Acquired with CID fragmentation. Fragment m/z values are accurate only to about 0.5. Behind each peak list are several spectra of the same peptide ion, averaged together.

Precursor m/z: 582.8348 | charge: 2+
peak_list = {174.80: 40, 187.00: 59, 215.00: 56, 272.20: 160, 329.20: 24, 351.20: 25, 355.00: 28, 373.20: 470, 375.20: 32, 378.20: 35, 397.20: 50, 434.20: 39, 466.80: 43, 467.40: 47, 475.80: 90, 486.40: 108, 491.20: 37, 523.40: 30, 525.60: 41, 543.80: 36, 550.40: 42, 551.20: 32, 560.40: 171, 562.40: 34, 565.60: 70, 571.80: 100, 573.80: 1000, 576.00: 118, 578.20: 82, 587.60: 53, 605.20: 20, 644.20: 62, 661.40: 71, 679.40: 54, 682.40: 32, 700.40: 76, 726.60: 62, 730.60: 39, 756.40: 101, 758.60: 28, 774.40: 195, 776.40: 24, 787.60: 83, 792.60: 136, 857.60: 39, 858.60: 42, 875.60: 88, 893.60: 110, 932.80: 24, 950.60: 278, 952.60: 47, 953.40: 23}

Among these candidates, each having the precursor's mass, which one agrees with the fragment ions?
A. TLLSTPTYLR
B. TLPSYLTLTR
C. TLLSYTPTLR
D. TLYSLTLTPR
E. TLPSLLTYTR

Option D: TLYSLTLTPR.

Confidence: very strong, 99%
Explained peaks: 272.20 [y2+], 373.20 [y3+], 378.20 [b3+], 475.80 [y8++], 486.40 [y4+], 550.40 [a5+], 560.40 [b5-H2O+], 573.80 [p-H2O++], 578.20 [b5+], 661.40 [b6-H2O+], 679.40 [b6+], 682.40 [y6-H2O+], 700.40 [y6+], 774.40 [b7-H2O+], 787.60 [y7+], 792.60 [b7+], 875.60 [b8-H2O+], 893.60 [b8+], 950.60 [y8+]